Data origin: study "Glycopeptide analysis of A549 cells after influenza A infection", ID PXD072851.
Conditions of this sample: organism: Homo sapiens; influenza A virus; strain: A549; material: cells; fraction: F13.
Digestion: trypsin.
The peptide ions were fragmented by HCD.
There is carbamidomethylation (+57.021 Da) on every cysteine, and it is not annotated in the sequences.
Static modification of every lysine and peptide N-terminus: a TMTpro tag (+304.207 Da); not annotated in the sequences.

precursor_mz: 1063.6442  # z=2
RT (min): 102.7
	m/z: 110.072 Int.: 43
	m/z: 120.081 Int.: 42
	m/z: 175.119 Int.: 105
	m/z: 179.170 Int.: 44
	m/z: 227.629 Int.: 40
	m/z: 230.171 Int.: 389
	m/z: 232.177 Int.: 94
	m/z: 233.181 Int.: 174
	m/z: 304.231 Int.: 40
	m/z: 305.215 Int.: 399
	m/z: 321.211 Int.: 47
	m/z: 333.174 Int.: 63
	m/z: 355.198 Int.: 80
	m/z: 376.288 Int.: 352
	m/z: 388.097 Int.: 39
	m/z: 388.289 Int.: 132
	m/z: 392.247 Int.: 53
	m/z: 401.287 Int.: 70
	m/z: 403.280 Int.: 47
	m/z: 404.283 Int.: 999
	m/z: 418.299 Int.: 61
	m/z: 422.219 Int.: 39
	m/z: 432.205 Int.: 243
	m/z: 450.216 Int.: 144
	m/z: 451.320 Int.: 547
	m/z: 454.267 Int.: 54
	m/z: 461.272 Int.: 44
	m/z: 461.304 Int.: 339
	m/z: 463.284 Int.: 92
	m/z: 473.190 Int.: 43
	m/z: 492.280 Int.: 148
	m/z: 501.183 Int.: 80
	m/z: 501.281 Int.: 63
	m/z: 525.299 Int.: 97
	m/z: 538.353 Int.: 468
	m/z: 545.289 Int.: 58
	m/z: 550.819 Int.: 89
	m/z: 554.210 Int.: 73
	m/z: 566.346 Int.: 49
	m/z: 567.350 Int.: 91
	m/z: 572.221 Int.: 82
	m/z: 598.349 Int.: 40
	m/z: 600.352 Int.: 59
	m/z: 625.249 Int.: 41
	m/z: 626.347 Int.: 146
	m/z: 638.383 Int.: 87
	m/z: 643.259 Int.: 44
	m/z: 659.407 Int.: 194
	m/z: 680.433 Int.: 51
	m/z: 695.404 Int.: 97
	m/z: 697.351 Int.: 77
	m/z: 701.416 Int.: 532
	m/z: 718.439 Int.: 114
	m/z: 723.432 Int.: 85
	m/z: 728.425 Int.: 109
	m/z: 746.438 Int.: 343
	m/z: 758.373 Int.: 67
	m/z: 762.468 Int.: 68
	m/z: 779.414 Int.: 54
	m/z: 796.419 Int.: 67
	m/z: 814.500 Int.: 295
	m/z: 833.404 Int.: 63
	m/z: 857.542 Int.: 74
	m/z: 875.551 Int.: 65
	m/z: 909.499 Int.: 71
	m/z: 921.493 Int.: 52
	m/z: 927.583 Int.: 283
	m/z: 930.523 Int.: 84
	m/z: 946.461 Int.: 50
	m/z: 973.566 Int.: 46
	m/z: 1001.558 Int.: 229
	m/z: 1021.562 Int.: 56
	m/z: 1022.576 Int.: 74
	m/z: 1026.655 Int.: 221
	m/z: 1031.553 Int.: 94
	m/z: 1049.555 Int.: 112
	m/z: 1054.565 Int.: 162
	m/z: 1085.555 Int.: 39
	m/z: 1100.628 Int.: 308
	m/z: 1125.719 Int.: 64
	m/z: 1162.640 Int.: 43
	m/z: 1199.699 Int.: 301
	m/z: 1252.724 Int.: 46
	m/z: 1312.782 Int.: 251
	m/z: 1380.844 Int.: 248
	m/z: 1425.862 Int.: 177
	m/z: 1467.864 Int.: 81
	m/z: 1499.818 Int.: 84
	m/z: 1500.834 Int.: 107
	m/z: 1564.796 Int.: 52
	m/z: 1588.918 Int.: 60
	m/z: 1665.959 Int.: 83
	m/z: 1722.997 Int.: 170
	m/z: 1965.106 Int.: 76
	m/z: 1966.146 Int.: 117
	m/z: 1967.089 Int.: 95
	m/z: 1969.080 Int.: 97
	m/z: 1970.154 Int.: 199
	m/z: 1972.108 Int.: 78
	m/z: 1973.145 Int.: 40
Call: VGPTSPSAVVLLYSK
Confidence: confident, 99%
Alternatives: none
Mods: only the fixed ones; Elemental formula: C86[13C]14H166N18[15N]4O27; Matched intensity: 56%; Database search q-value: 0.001; Taxon: Homo sapiens; Specificity: one end was not made by the enzyme; Residues whose order the peaks leave open: P3-T4, P6-S7
Assigned peaks: 451.32 y1; 538.35 y2; 701.42 y3; 814.50 y4; 927.58 y5; 1026.66 y6; 1125.72 y7; 1380.84 y10; 1467.86 y11; 1723.00 y14; 404.28 b1; 461.30 b2; 659.41 b4; 746.44 b5; 930.52 b7; 1001.56 b8; 1100.63 b9; 1199.70 b10; 1312.78 b11; 1425.86 b12; 1588.92 b13; 728.43 b5-H2O; 376.29 a1; 718.44 a5; 973.57 a8; 355.20 internal PSAV; 454.27 internal PSAVV; 567.35 internal PSAVVL; 305.22 cleaved tag